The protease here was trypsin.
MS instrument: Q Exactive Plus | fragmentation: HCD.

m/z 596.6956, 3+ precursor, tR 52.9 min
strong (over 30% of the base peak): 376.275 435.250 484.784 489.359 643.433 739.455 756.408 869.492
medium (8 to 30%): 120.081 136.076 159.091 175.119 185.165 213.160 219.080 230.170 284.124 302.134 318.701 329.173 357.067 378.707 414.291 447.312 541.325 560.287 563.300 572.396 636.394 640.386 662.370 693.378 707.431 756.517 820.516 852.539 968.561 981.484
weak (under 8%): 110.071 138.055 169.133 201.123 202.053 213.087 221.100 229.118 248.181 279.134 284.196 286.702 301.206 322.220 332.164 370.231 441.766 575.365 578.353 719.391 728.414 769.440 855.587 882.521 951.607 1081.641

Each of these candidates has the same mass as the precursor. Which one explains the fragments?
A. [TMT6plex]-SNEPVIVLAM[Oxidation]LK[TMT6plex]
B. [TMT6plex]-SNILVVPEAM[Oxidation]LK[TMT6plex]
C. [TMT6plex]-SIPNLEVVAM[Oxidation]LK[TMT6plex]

A, [TMT6plex]-SNEPVIVLAM[Oxidation]LK[TMT6plex].

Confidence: 99%
Peak assignments: internal VI-CO = 185.165; internal VI = 213.160; internal AM[Oxidation] = 219.080; tag ion = 230.170; internal VLA = 284.196; y3-CH4SO^2 = 286.702; y3^2 = 318.701; internal LAM[Oxidation] = 332.164; y1 = 376.275; y2 = 489.359; b3 = 560.287; y3-CH4SO = 572.396; precursor-CH4SO^3 = 575.365; y3 = 636.394; y4-CH4SO = 643.433; y4 = 707.431; a5 = 728.414; b5 = 756.408; y5-CH4SO = 756.517; y5 = 820.516; y6-CH4SO = 855.587; b6 = 869.492; b7 = 968.561; b8 = 1081.641